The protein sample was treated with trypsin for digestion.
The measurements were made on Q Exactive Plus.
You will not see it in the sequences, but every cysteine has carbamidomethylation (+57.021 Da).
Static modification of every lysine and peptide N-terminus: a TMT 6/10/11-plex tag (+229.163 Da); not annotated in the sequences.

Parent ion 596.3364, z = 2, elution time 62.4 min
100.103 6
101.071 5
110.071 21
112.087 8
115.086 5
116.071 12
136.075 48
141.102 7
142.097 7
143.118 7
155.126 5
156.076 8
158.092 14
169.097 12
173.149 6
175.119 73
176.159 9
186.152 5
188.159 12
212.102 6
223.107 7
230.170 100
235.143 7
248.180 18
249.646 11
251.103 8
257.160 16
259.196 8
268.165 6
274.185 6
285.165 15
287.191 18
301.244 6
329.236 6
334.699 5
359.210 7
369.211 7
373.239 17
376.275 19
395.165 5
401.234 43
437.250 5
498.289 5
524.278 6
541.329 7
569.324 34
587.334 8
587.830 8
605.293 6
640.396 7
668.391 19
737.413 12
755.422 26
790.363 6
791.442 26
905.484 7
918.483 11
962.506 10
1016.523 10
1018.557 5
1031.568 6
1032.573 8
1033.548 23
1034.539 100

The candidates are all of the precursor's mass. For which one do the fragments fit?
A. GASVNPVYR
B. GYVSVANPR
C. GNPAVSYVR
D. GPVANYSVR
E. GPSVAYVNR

Answer: C

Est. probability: 0.99
Peak labels:
m/z 112.087: R-NH3 immonium
m/z 136.075: Y immonium
m/z 141.102: PA-CO internal
m/z 158.092: y1-NH3
m/z 169.097: PA internal
m/z 175.119: y1
m/z 212.102: NP internal
m/z 223.107: SY-CO internal
m/z 230.170: tag ion
m/z 251.103: SY internal
m/z 257.160: y2-NH3
m/z 259.196: a1
m/z 268.165: PAV internal
m/z 274.185: y2
m/z 287.191: b1
m/z 373.239: a2
m/z 401.234: b2
m/z 437.250: y3
m/z 498.289: b3
m/z 524.278: y4
m/z 541.329: a4
m/z 569.324: b4
m/z 587.334: precursor-H2O++
m/z 587.830: precursor-NH3++
m/z 640.396: a5
m/z 668.391: b5
m/z 737.413: b6-H2O
m/z 755.422: b6
m/z 791.442: y7
m/z 905.484: y8
m/z 918.483: b7